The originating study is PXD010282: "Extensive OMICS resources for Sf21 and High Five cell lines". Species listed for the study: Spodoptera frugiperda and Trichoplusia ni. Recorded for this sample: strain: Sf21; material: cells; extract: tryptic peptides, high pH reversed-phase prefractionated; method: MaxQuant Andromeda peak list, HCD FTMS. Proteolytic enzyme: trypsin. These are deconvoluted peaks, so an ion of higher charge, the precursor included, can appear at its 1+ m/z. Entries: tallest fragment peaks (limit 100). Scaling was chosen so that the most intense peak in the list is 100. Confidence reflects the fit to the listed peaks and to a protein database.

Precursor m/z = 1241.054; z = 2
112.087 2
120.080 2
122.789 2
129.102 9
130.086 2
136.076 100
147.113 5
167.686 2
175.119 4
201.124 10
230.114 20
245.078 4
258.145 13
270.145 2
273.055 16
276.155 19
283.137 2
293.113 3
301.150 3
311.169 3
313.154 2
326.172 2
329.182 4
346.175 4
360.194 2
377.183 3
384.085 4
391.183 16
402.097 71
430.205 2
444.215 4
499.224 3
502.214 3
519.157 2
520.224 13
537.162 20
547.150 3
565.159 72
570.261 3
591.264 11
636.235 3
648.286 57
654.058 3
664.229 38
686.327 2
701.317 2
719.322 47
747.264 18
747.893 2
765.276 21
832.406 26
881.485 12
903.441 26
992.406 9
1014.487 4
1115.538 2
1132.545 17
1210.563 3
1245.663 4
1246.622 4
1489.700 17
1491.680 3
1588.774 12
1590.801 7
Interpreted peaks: 147.113 is y1, 276.155 is y2, 391.183 is y3, 520.224 is y4, 591.264 is y5, 648.286 is y6, 719.322 is y7, 832.406 is y8, 903.441 is y9, 1132.545 is y11, 1489.700 is y14, 1588.774 is y15, 273.055 is b2, 402.097 is b3, 565.159 is b4, 664.229 is b5, 765.276 is b6, 992.406 is b8, 129.102 is y1-H2O, 130.086 is y1-NH3, 258.145 is y2-H2O, 502.214 is y4-H2O, 701.317 is y7-H2O, 384.085 is b3-H2O, 547.150 is b4-H2O, 747.264 is b6-H2O, 537.162 is a4, 636.235 is a5, 201.124 is int(VT), 230.114 is int(TQ), 245.078 is int(DE), 293.113 is int(EY), 301.150 is int(TQA), 311.169 is int(VTQ-H2O), 329.182 is int(VTQ), 136.076 is imm Y
First choice: C[Pyro-carbamidomethyl]EEYVTQVDELTQALAGAEDEK (more likely than not)